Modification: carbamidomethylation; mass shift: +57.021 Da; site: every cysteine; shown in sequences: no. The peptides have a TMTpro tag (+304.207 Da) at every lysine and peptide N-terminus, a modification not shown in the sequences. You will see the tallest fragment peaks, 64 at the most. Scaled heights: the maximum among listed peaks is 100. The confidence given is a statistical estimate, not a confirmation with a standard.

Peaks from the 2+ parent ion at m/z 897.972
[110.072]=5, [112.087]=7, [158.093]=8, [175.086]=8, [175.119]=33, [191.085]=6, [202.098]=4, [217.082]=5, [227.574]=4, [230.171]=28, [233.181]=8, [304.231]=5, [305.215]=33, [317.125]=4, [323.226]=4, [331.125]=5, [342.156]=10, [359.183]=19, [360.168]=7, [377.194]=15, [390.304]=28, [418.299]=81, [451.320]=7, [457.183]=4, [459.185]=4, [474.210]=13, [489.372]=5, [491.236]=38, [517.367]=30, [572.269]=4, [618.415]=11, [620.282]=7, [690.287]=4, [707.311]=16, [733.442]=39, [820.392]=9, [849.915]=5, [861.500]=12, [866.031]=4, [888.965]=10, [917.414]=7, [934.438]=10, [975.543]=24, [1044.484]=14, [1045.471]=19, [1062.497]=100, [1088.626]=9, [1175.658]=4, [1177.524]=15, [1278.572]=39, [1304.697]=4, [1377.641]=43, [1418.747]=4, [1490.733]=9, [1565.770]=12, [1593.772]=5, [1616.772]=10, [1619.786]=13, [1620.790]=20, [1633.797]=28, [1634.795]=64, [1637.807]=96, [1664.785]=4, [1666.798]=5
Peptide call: LVTDQNISENW[Oxidation]R (90%)
PTMs: oxidation on W11 | Matched intensity: 66% | Protein's organism: Homo sapiens | Measured neutral mass: 1793.929 Da
Peak assignments: 1062.497 [y_8]; 418.299 [b_1]; 1377.641 [y_11]; 733.442 [b_4]; 1278.572 [y_10]; 491.236 [y_3]; 175.119 [y_1]; 305.215 [cleaved tag]; 517.367 [b_2]; 390.304 [a_1]; 975.543 [b_6]; 1045.471 [y_8-NH3]; 359.183 [y_2-H2O]; 707.311 [y_5]; 377.194 [y_2]; 1177.524 [y_9]; 1044.484 [y_8-H2O]; 474.210 [y_3-NH3]; 861.500 [b_5]; 618.415 [b_3]; 934.438 [y_7]; 888.965 [parent-H2O++]; 1088.626 [b_7]; 820.392 [y_6]; 158.093 [y_1-NH3]; 360.168 [y_2-NH3]; 620.282 [y_4]; 112.087 [immonium R-NH3]; 917.414 [y_7-NH3]; 217.082 [int TD]; 489.372 [a_2]; 331.125 [int SEN]; 690.287 [y_5-NH3]; 1304.697 [b_9]; 459.185 [int TDQN]; 1175.658 [b_8]; 317.125 [int NW[Oxidation]]; 1418.747 [b_10]

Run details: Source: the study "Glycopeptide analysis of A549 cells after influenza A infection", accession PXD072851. Recorded for this sample: organism: Homo sapiens; influenza A virus; strain: A549; material: cells; fraction: F14. Cleaved with trypsin. The peptide ions were fragmented by HCD.